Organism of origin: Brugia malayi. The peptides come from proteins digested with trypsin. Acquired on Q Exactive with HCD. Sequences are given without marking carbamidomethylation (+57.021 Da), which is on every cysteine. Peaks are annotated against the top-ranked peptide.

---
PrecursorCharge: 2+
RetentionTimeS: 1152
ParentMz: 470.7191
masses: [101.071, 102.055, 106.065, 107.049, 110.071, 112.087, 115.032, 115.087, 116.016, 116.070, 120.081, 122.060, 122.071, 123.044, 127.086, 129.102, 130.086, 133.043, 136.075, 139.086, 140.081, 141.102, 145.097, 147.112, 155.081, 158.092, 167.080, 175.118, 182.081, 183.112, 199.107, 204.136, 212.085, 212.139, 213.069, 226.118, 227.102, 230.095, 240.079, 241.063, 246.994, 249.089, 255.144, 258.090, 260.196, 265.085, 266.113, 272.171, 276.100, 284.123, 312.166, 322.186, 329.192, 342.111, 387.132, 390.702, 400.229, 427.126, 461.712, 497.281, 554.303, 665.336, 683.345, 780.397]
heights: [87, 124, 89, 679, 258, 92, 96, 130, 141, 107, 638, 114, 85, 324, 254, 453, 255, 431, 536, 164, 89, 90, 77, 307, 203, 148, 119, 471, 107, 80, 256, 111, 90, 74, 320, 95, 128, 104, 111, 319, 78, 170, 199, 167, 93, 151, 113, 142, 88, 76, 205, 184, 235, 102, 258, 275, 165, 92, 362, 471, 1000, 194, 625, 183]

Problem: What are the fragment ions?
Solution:
y1 +R 175.118
y2 +P 272.171
y3 +G 329.192
y4 +A 400.229
y5 +P 497.281
y6 +G 554.303
y7 +E 683.345
y8 +P 780.397
y8^2+ 390.702
b2 +CP 258.090
b3 +E 387.132
y1-NH3 158.092
y2-NH3 255.144
y3-NH3 312.166
y7-H2O 665.336
b2-H2O 240.079
a1 133.043
a2 230.095
prec-H2O^2+ 461.712
internal GP-CO 127.086
internal GP 155.081
internal PE-CO 199.107
internal GPA 226.118
internal PE 227.102
internal PEG-H2O 266.113
internal PEG 284.123
imm. E 102.055
imm. R-NH3 112.087

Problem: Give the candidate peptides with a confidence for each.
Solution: CPEGPAGPR, 99%

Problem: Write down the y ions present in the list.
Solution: y1, y2, y3, y4, y5, y6, y7 and y8.

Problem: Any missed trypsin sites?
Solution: The peptide contains none.